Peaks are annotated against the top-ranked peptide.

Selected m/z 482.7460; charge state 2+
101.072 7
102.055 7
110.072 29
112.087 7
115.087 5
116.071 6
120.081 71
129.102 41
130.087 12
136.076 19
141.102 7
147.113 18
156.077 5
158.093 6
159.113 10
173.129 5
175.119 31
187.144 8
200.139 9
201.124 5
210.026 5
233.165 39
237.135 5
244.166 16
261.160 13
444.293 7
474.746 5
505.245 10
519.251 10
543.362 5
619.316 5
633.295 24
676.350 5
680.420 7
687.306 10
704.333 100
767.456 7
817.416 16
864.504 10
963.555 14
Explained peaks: 175.119 y1 | 519.251 y4 | 633.295 y5 | 704.333 y6 | 817.416 y7 | 261.160 b2 | 158.093 y1-NH3 | 687.306 y6-NH3 | 233.165 a2 | 101.072 Imm-Q | 102.055 Imm-E | 112.087 Imm-R-NH3 | 120.081 Imm-F
Leading candidate: FLANSQER
Reliability: 0.99
Close rivals: none found
Elemental formula: C41H65N13O14
Theoretical neutral mass: 963.4774 Da
Error: +0.1 ppm
Matched intensity: 55%
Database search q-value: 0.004
From protein: Protein MENT (Ment, Q569E4)
Position in protein: 148-155
Protein's organism: Mus musculus
Observed mass: 963.477 Da
Residues whose order the peaks leave open: S5-E7

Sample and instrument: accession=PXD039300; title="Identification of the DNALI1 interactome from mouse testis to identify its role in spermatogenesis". The biological source of the sample is Mus musculus. The sample: material: testis; genotype: wild type; treatment: anti-DNALI1 immunoprecipitation; extract: anti-DNALI1 immunoprecipitate; method: Orbitrap Fusion HCD DDA. Peptides were produced with trypsin as the protease. Fragment peaks have been charge-reduced to 1+ wherever their charge could be determined.